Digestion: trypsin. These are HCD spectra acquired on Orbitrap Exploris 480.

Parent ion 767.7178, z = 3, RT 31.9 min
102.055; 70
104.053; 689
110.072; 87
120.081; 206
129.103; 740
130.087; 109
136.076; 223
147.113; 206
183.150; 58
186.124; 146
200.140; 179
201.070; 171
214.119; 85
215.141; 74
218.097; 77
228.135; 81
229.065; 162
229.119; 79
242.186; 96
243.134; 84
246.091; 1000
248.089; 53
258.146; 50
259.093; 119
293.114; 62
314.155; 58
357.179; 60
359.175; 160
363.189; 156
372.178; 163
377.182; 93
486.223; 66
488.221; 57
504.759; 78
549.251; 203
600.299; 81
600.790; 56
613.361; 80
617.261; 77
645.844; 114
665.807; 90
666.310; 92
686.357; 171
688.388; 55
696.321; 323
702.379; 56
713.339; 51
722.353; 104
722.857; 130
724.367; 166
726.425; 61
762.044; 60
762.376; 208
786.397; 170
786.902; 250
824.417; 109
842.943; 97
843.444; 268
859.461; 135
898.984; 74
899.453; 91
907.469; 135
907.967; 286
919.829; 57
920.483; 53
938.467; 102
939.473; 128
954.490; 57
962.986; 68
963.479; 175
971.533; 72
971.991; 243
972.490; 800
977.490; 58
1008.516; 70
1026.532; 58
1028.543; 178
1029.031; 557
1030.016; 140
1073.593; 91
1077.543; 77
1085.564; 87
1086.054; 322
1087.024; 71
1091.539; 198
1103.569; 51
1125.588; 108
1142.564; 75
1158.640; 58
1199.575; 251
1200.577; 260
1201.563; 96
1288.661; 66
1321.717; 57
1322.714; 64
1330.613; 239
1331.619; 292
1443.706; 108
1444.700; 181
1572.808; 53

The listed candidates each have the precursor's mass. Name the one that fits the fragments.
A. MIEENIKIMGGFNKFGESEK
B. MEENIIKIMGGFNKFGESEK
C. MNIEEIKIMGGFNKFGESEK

Answer: C
The number of matched b and y ions is 18 for A, 18 for B and 24 for C.

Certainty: 99%
Peak assignments:
ion	m/z
immonium E	102.055
immonium M	104.053
immonium F	120.081
y1-H2O	129.103
y1-NH3	130.087
y1	147.113
a2	218.097
b2-NH3	229.065
b2	246.091
y2-H2O	258.146
int. NIE	357.179
b3	359.175
y3	363.189
int. IEE	372.178
int. NIEE	486.223
b4	488.221
y5	549.251
y11^2	600.299
b5	617.261
y12^2	665.807
y12^2 M+1	666.310
y6	696.321
y13-H2O^2	713.339
y13^2	722.353
y13^2 M+1	722.857
p-NH3^3	762.044
y14^2	786.397
y14^2 M+1	786.902
y7	824.417
y15^2	842.943
y16^2	907.469
y16^2 M+1	907.967
y8	938.467
b8-NH3	954.490
y17-H2O^2	962.986
y17-NH3^2	963.479
b8	971.533
y17^2	971.991
y18^2	1028.543
y19^2	1085.564
y10	1142.564
y11	1199.575
y11 M+1	1200.577
y12	1330.613
y12 M+1	1331.619
y13	1443.706
y13 M+1	1444.700